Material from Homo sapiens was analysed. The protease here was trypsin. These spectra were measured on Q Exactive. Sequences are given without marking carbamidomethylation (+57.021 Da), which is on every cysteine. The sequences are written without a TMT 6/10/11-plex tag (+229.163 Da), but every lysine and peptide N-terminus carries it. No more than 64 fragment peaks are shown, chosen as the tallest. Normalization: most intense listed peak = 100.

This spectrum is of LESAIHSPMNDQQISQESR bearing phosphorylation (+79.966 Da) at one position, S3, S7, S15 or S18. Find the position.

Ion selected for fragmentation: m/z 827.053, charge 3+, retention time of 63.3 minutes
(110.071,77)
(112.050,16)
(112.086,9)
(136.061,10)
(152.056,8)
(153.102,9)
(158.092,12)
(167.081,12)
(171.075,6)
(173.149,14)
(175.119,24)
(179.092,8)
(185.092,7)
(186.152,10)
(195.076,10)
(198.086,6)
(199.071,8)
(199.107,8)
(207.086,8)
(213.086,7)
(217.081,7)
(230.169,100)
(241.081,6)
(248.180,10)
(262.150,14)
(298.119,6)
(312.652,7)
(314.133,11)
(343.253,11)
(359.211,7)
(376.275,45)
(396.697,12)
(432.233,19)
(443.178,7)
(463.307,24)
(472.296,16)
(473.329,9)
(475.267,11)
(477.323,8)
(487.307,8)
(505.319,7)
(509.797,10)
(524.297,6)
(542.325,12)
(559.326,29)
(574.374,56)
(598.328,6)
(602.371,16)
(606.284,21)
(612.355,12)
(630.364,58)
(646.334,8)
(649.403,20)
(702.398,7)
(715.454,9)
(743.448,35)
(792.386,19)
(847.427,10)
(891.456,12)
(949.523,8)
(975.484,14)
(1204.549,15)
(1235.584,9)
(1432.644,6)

With the modification on S7 there is a fit to b3 at 559.326, b4 at 630.364 and b5 at 743.448; with it on S3 there is not. The site that agrees with y5 at 606.284, y8 at 975.484 and y10 at 1204.549 is S7 and not S15. A fit to y2 at 262.150, y5 at 606.284 and y10 at 1204.549 is obtained with S7 and not with S18. LESAIHS(ph)PMNDQQISQESR, modified at S7.

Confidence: firm, 99%
Annotation: imm H = 110.071; imm R-NH3 = 112.086; y1-NH3 = 158.092; y1 = 175.119; whole tag = 230.169; y2 = 262.150; b1 = 343.253; b2 = 472.296; b7-H3PO4^2 = 475.267; b3 = 559.326; a4 = 602.371; y5 = 606.284; b4-H2O = 612.355; b4 = 630.364; b10-H3PO4^2 = 646.334; a5 = 715.454; b5 = 743.448; y7 = 847.427; b7-H3PO4 = 949.523; y8 = 975.484; y10 = 1204.549; y12 = 1432.644